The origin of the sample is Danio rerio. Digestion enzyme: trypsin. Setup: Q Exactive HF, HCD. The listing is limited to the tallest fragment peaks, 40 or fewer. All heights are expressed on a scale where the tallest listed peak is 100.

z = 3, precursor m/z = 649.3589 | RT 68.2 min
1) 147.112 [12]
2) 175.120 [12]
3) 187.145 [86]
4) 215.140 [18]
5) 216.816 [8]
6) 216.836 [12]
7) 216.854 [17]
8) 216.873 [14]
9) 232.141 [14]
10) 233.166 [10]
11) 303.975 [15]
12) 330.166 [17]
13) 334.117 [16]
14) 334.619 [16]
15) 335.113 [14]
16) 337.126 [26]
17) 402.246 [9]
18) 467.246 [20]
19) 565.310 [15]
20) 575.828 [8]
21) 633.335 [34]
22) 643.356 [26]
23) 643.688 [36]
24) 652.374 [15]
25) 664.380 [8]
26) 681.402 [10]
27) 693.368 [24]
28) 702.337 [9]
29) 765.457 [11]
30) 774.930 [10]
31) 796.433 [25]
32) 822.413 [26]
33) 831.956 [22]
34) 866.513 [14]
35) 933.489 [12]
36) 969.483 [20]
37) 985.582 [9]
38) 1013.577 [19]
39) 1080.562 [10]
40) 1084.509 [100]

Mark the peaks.
147.112 (y1), 681.402 (y6), 796.433 (y7), 933.489 (y8), 467.246 (y8++), 1080.562 (y9), 652.374 (b6), 765.457 (b7), 866.513 (b8), 1013.577 (b9), 575.828 (b10++), 633.335 (b11++), 774.930 (b14++), 831.956 (b15++), 664.380 (y6-NH3), 985.582 (a9), 643.356 (parent-H2O+++), 643.688 (parent-NH3+++)

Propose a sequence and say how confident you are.
ADRPVILTFHDIGLNHK (almost certain)
Probable second peptide in the scan: TIDFEQYAVGR (2+, m/z 649.82): 175.120 (y1), 215.140 (b2), 232.141 (y2), 330.166 (b3), 402.246 (y4), 565.310 (y5), 693.368 (y6), 822.413 (y7), 969.483 (y8), 1084.509 (y9)